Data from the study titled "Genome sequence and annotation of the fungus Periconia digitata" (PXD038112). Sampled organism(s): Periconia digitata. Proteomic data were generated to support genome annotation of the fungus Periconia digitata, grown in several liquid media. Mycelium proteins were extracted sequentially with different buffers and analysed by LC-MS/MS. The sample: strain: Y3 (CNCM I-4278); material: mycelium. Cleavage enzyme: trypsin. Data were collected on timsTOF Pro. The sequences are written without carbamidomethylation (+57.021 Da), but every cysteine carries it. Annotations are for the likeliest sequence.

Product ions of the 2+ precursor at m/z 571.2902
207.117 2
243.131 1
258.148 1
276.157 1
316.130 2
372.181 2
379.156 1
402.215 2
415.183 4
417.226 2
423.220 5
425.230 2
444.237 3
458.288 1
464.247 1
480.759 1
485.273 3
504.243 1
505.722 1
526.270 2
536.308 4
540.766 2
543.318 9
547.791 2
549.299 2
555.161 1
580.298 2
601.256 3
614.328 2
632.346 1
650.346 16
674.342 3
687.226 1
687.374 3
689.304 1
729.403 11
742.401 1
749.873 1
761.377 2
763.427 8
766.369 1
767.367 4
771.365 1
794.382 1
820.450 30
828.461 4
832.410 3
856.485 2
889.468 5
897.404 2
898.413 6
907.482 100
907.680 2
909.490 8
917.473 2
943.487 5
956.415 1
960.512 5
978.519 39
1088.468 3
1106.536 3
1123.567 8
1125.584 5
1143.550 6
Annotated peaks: 276.157 y2 +EK, 423.220 y3 +F, 536.308 y4 +L, 650.346 y5 +N, 763.427 y6 +I, 820.450 y7 +G, 907.482 y8 +S, 978.519 y9 +A, 379.156 b4, 402.215 y7-17^2, 889.468 y8-18, 960.512 y9-18, 480.759 y9-18^2, 504.243 internal-NLFE
Assignment: YASGINLFEK
Match confidence: very strong, 99%
PTMs: none; Elemental formula: C53H80N12O16; Calculated mass: 1140.5815 Da; Precursor error: -13.7 ppm; Share of listed intensity explained: 61%; Bonds covered: 8 of 9; Organism: Periconia digitata